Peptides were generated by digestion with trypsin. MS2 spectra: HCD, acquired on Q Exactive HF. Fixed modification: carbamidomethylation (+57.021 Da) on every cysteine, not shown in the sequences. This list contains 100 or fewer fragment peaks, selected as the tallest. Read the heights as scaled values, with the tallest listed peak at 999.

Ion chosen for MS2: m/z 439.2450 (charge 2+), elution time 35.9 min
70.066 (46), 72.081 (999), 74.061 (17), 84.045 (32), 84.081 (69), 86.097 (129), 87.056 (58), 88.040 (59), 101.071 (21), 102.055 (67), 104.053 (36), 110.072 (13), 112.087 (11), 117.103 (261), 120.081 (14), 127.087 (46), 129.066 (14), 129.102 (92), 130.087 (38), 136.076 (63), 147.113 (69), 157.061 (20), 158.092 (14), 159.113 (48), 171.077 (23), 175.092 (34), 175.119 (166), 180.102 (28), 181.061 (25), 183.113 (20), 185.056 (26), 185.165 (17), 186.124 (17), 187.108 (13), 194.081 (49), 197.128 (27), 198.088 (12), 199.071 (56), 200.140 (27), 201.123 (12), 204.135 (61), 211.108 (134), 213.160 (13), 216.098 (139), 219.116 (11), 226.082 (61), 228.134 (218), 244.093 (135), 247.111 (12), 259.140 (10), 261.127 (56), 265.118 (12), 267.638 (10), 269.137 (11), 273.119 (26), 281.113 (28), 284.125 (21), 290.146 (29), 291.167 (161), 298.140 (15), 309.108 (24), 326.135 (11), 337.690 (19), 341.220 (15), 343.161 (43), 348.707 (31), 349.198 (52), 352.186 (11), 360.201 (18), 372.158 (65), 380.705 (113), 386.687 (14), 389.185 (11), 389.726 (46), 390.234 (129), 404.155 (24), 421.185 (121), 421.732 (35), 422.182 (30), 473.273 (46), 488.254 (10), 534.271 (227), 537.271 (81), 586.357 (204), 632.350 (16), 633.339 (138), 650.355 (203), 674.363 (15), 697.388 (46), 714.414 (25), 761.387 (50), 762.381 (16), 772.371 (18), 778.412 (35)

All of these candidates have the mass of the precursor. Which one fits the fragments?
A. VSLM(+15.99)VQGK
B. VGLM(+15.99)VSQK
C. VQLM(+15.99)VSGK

C, i.e. VQLM(+15.99)VSGK. Matched b and y ions per candidate: 5 for A, 2 for B and 11 for C.

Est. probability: 99%
Identified fragments: 147.11 -> y1 | 204.14 -> y2 | 291.17 -> y3 | 390.23 -> y4 | 537.27 -> y5 | 269.14 -> y5²⁺ | 650.36 -> y6 | 778.41 -> y7 | 228.13 -> b2 | 341.22 -> b3 | 488.25 -> b4 | 129.10 -> y1-H2O | 130.09 -> y1-NH3 | 186.12 -> y2-H2O | 187.11 -> y2-NH3 | 473.27 -> y5-CH4SO | 586.36 -> y6-CH4SO | 632.35 -> y6-H2O | 714.41 -> y7-CH4SO | 761.39 -> y7-NH3 | 380.71 -> y7-H2O²⁺ | 211.11 -> b2-NH3 | 200.14 -> a2 | 219.12 -> internal M(+15.99)V-CO | 247.11 -> internal M(+15.99)V | 261.13 -> internal LM(+15.99) | 389.19 -> internal QLM(+15.99) | 72.08 -> imm(V) | 84.05 -> imm(Q-NH3) | 84.08 -> imm(K-NH3) | 86.10 -> imm(L/I) | 101.07 -> imm(Q) | 104.05 -> imm(M)